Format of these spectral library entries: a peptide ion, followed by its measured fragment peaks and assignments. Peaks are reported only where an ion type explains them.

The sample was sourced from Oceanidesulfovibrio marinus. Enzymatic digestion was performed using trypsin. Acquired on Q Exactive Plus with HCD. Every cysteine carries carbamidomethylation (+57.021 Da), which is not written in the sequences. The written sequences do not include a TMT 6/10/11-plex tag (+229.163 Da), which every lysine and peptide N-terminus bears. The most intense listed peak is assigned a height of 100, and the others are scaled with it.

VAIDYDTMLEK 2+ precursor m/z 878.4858
mass_to_charge: 136.075 | intensity: 11 | assignment: imm Y
mass_to_charge: 230.170 | intensity: 100 | assignment: whole tag
mass_to_charge: 301.243 | intensity: 27 | assignment: a1
mass_to_charge: 329.238 | intensity: 50 | assignment: b1
mass_to_charge: 376.275 | intensity: 73 | assignment: y1
mass_to_charge: 400.275 | intensity: 41 | assignment: b2
mass_to_charge: 505.318 | intensity: 17 | assignment: y2
mass_to_charge: 513.360 | intensity: 23 | assignment: b3
mass_to_charge: 618.402 | intensity: 12 | assignment: y3
mass_to_charge: 628.386 | intensity: 49 | assignment: b4
mass_to_charge: 749.442 | intensity: 9 | assignment: y4
mass_to_charge: 791.449 | intensity: 9 | assignment: b5
mass_to_charge: 850.491 | intensity: 28 | assignment: y5
mass_to_charge: 869.477 | intensity: 25 | assignment: precursor-H2O 2+
mass_to_charge: 906.476 | intensity: 25 | assignment: b6
mass_to_charge: 965.518 | intensity: 9 | assignment: y6
mass_to_charge: 1110.569 | intensity: 13 | assignment: y7-H2O
mass_to_charge: 1128.580 | intensity: 25 | assignment: y7
mass_to_charge: 1243.609 | intensity: 15 | assignment: y8
mass_to_charge: 1356.690 | intensity: 11 | assignment: y9
mass_to_charge: 1380.688 | intensity: 9 | assignment: b10
mass_to_charge: 1427.728 | intensity: 18 | assignment: y10
Conf.: confident

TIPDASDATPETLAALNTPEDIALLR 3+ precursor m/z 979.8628
mass_to_charge: 175.119 | intensity: 19 | assignment: y1
mass_to_charge: 185.128 | intensity: 4 | assignment: int LA
mass_to_charge: 199.107 | intensity: 8 | assignment: int TP
mass_to_charge: 215.139 | intensity: 4 | assignment: int TL
mass_to_charge: 216.097 | intensity: 10 | assignment: int NT
mass_to_charge: 227.102 | intensity: 30 | assignment: int PE
mass_to_charge: 284.123 | intensity: 6 | assignment: int PDA
mass_to_charge: 286.175 | intensity: 5 | assignment: int TLA
mass_to_charge: 288.202 | intensity: 10 | assignment: y2
mass_to_charge: 300.154 | intensity: 7 | assignment: int DIA
mass_to_charge: 310.139 | intensity: 89 | assignment: int TPE-H2O
mass_to_charge: 328.149 | intensity: 47 | assignment: int TPE
mass_to_charge: 329.181 | intensity: 5 | assignment: int LNT
mass_to_charge: 342.128 | intensity: 4 | assignment: int PED
mass_to_charge: 401.286 | intensity: 7 | assignment: y3
mass_to_charge: 413.238 | intensity: 4 | assignment: int DIAL
mass_to_charge: 441.233 | intensity: 7 | assignment: int PETL
mass_to_charge: 444.301 | intensity: 31 | assignment: b2
mass_to_charge: 472.323 | intensity: 12 | assignment: y4
mass_to_charge: 512.270 | intensity: 15 | assignment: int PETLA
mass_to_charge: 562.307 | intensity: 4 | assignment: y10-H2O 2+
mass_to_charge: 583.307 | intensity: 8 | assignment: int PETLAA
mass_to_charge: 585.408 | intensity: 18 | assignment: y5
mass_to_charge: 656.380 | intensity: 12 | assignment: b4
mass_to_charge: 700.433 | intensity: 5 | assignment: y6
mass_to_charge: 727.417 | intensity: 7 | assignment: b5
mass_to_charge: 814.449 | intensity: 4 | assignment: b6
mass_to_charge: 926.528 | intensity: 52 | assignment: y8
mass_to_charge: 929.473 | intensity: 13 | assignment: b7
mass_to_charge: 1000.512 | intensity: 18 | assignment: b8
mass_to_charge: 1027.576 | intensity: 21 | assignment: y9
mass_to_charge: 1083.549 | intensity: 16 | assignment: b9-H2O
mass_to_charge: 1101.560 | intensity: 100 | assignment: b9
mass_to_charge: 1123.608 | intensity: 9 | assignment: y10-H2O
mass_to_charge: 1124.599 | intensity: 14 | assignment: y10-NH3
mass_to_charge: 1141.618 | intensity: 40 | assignment: y10
mass_to_charge: 1236.692 | intensity: 4 | assignment: y11-H2O
mass_to_charge: 1237.683 | intensity: 7 | assignment: y11-NH3
mass_to_charge: 1254.702 | intensity: 20 | assignment: y11
mass_to_charge: 1307.728 | intensity: 4 | assignment: y12-H2O
mass_to_charge: 1308.720 | intensity: 6 | assignment: y12-NH3
mass_to_charge: 1325.739 | intensity: 17 | assignment: y12
mass_to_charge: 1379.759 | intensity: 4 | assignment: y13-NH3
mass_to_charge: 1396.776 | intensity: 11 | assignment: y13
Conf.: confident

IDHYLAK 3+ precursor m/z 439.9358
mass_to_charge: 110.071 | intensity: 29 | assignment: imm H
mass_to_charge: 136.076 | intensity: 100 | assignment: imm Y
mass_to_charge: 230.170 | intensity: 11 | assignment: whole tag
mass_to_charge: 249.160 | intensity: 8 | assignment: int YL-CO
mass_to_charge: 277.154 | intensity: 2 | assignment: int YL
mass_to_charge: 289.168 | intensity: 2 | assignment: b3-H2O 2+
mass_to_charge: 298.173 | intensity: 29 | assignment: b3 2+
mass_to_charge: 315.259 | intensity: 1 | assignment: a1
mass_to_charge: 343.253 | intensity: 4 | assignment: b1
mass_to_charge: 376.275 | intensity: 24 | assignment: y1
mass_to_charge: 379.705 | intensity: 9 | assignment: b4 2+
mass_to_charge: 422.249 | intensity: 1 | assignment: y5-NH3 2+
mass_to_charge: 436.246 | intensity: 2 | assignment: b5 2+
mass_to_charge: 447.312 | intensity: 60 | assignment: y2
mass_to_charge: 458.280 | intensity: 40 | assignment: b2
mass_to_charge: 560.396 | intensity: 35 | assignment: y3
mass_to_charge: 567.345 | intensity: 8 | assignment: a3
mass_to_charge: 577.329 | intensity: 4 | assignment: b3-H2O
mass_to_charge: 595.339 | intensity: 49 | assignment: b3
mass_to_charge: 723.459 | intensity: 5 | assignment: y4
mass_to_charge: 730.410 | intensity: 1 | assignment: a4
mass_to_charge: 758.402 | intensity: 3 | assignment: b4
Conf.: confident

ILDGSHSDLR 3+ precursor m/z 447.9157
mass_to_charge: 110.071 | intensity: 83 | assignment: imm H
mass_to_charge: 158.092 | intensity: 7 | assignment: y1-NH3
mass_to_charge: 175.118 | intensity: 27 | assignment: y1
mass_to_charge: 230.170 | intensity: 27 | assignment: whole tag
mass_to_charge: 288.202 | intensity: 100 | assignment: y2
mass_to_charge: 314.163 | intensity: 24 | assignment: y5 2+
mass_to_charge: 343.253 | intensity: 19 | assignment: b1
mass_to_charge: 386.188 | intensity: 7 | assignment: y7 2+
mass_to_charge: 403.230 | intensity: 7 | assignment: y3
mass_to_charge: 441.912 | intensity: 7 | assignment: precursor-H2O 3+
mass_to_charge: 456.338 | intensity: 7 | assignment: b2
mass_to_charge: 490.261 | intensity: 23 | assignment: y4
mass_to_charge: 518.765 | intensity: 6 | assignment: b8-H2O 2+
mass_to_charge: 527.770 | intensity: 14 | assignment: b8 2+
mass_to_charge: 571.364 | intensity: 27 | assignment: b3
mass_to_charge: 627.315 | intensity: 7 | assignment: y5
mass_to_charge: 628.384 | intensity: 12 | assignment: b4
mass_to_charge: 687.422 | intensity: 10 | assignment: a5
mass_to_charge: 697.405 | intensity: 7 | assignment: b5-H2O
mass_to_charge: 715.418 | intensity: 18 | assignment: b5
Conf.: confident